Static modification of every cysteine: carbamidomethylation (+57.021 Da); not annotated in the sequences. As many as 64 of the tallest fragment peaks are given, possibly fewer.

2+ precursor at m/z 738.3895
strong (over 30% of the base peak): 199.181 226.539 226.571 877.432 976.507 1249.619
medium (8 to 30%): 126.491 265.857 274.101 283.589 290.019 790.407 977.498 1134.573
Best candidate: LLDSAVSSLDSNVR
Estimated probability: 0.90
Chemical formula: C61H106N18O24; Error: +1.2 ppm; Bond coverage: 5 of 13; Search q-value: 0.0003
Assigned peaks:
- y8, 877.432
- y9, 976.507
- a2, 199.181
- y12, 1249.619
- y7, 790.407
- y11, 1134.573
- int(DSA), 274.101

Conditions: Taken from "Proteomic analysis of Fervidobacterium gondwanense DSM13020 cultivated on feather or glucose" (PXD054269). Origin (species): Fervidobacterium gondwanense DSM 13020. The sample: strain: DSM 13020; genome: CP126501. Protein digestion was performed with trypsin. Mass spectrometer used: Orbitrap Exploris 480.